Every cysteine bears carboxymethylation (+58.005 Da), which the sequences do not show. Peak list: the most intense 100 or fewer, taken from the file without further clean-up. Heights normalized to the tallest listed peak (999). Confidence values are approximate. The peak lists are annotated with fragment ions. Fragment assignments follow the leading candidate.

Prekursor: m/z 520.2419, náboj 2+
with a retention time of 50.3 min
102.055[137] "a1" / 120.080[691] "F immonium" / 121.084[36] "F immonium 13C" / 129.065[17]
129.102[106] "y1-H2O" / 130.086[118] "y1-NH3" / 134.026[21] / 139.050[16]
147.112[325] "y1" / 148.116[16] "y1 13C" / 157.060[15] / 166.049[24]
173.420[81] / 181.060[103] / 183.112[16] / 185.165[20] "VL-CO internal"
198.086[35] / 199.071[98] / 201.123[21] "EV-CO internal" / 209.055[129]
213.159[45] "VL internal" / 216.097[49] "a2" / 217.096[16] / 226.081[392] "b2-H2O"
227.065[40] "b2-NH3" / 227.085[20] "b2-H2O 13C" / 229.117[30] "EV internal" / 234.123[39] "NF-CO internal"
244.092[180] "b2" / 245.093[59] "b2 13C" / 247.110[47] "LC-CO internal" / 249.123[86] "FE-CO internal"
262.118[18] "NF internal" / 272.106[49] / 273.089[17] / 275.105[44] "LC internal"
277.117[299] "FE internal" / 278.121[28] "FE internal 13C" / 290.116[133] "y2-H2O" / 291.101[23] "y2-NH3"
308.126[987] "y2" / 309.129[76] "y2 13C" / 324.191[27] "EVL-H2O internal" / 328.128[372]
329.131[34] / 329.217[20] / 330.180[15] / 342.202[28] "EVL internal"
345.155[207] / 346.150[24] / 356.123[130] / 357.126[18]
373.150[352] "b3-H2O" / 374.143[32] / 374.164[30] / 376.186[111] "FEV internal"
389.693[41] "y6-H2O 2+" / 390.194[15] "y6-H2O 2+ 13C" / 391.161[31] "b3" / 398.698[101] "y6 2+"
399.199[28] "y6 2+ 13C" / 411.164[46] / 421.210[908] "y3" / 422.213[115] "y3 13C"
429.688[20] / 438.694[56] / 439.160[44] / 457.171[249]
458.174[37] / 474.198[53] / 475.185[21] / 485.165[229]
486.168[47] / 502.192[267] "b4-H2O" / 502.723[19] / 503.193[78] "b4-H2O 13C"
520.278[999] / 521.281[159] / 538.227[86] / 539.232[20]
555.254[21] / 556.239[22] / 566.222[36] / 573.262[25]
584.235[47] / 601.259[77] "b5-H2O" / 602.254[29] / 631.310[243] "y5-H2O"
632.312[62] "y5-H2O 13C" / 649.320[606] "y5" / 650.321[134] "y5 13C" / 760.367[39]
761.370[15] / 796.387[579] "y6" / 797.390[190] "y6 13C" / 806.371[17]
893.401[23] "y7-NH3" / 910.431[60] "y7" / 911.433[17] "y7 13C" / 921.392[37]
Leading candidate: ENFEVLCK
Estimated confidence: 0.99
Lower-ranked matches: none
Mods: only the fixed ones
Formula: C45H70N10O16S
Error: +0.0 ppm
Backbone bonds with an ion: 6 of 7
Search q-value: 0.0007
Species: Bos taurus
Neutral mass: 1038.469 Da

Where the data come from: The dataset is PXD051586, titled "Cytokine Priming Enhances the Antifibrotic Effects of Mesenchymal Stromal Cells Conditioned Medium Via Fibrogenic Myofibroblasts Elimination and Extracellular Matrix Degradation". Material from Homo sapiens was analysed. The sample was digested using trypsin. The instrument was Orbitrap Fusion.